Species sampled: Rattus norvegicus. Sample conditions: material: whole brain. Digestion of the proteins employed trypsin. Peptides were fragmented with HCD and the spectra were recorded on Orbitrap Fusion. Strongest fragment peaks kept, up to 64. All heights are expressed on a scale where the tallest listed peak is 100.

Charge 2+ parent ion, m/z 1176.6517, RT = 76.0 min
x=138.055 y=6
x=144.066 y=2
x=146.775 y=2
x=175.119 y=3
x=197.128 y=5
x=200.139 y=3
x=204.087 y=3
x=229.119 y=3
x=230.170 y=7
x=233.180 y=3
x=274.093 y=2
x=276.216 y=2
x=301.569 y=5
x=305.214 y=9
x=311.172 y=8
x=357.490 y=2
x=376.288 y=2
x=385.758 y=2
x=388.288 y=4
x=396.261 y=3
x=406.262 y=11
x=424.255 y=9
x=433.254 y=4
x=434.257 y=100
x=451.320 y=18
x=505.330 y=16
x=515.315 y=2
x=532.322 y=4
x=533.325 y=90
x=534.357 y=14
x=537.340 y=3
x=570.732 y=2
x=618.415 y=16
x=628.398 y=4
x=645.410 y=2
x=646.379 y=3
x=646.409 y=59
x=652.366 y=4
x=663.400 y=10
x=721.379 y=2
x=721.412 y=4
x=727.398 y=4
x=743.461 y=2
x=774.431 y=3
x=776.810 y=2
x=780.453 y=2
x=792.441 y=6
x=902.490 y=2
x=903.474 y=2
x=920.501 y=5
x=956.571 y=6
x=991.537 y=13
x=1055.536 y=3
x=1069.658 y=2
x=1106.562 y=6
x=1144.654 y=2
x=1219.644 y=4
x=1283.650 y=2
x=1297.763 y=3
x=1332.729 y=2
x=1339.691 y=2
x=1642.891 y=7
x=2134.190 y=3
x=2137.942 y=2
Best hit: [TMTpro]-EVIPVNILDAQEEM[Oxidation]K[TMTpro]
Reliability: very strong, 99%
Mods: a TMTpro tag on the N-terminus, oxidation on M14 and a TMTpro tag on K15
Cleavages seen: 9 of 14
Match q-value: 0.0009
Measured neutral mass: 2351.289 Da
Peak annotations:
int. PV	197.128
int. LD	229.119
tag ion	305.214
int. PVN	311.172
a1	406.262
int. IPVN	424.255
b1	434.257
y1	451.320
a2	505.330
b2-H2O	515.315
b2	533.325
y2-CH4SO	534.357
int. PVNIL	537.340
a3	618.415
b3-H2O	628.398
b3	646.409
int. PVNILD	652.366
y3-CH4SO	663.400
y3	727.398
b4	743.461
y4-CH4SO	792.441
y5-CH4SO	920.501
b6	956.571
y6-CH4SO	991.537
y6	1055.536
b7	1069.658
y7-CH4SO	1106.562
p-CH4SO(2+)	1144.654
y8-CH4SO	1219.644
y8	1283.650
b9	1297.763
y9-CH4SO	1332.729
y12-CH4SO	1642.891